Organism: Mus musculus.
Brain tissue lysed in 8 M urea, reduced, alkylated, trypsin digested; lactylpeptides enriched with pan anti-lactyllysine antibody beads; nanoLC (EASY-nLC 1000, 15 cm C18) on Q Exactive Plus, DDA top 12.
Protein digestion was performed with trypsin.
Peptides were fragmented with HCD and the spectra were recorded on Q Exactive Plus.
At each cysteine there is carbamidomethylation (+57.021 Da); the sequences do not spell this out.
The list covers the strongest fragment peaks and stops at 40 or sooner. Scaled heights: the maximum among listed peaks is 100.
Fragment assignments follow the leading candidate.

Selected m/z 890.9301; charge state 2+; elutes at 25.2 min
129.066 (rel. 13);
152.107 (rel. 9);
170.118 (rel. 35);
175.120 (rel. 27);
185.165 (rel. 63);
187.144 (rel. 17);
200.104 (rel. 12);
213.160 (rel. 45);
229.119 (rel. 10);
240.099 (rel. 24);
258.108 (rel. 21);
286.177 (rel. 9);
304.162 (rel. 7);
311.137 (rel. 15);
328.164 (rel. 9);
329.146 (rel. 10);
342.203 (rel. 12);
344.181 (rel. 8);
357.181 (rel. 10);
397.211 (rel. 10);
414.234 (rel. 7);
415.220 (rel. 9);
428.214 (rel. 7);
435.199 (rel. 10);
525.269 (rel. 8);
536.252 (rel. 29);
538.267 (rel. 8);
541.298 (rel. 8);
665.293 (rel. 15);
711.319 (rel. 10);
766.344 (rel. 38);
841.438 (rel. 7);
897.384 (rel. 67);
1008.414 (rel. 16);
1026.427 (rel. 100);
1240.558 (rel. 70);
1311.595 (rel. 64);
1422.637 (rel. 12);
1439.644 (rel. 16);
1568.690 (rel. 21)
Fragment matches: 1026.427 (y8+); 1240.558 (y9+); 897.384 (y7+); 1311.595 (y10+); 185.165 (a2+); 213.160 (b2+); 766.344 (y6+); 536.252 (y4+); 175.120 (y1+); 240.099 (int. EQ-H2O); 258.108 (int. EQ); 1568.690 (y12+); 1439.644 (y11+); 1008.414 (y8-H2O+); 311.137 (int. EQA-H2O); 665.293 (y5+); 342.203 (b3+); 200.104 (int. QA); 1422.637 (y11-NH3+); 329.146 (int. EQA); 357.181 (int. VEQ); 711.319 (y11-H2O++); 229.119 (int. VE); 435.199 (y3+); 397.211 (int. AK(+86.04)E-H2O); 286.177 (int. AK(+86.04)); 415.220 (int. AK(+86.04)E); 541.298 (b5+); 344.181 (int. K(+86.04)E); 414.234 (int. QAK(+86.04)); 304.162 (y2+); 428.214 (int. VEQA)
Proposed sequence: IVEQAK(+86.04)EMTETMER, fairly high
Mods: hydroxyisobutyrylation on K6; Precursor mass error: +4.1 ppm; Share of listed intensity explained: 88%; Cleavages seen: 12 of 13; Protein match: Unconventional myosin-Va (Myo5a, Q99104); Protein's organism: Mus musculus; Precursor neutral mass: 1779.846 Da; Residues whose order the peaks leave open: I1-V2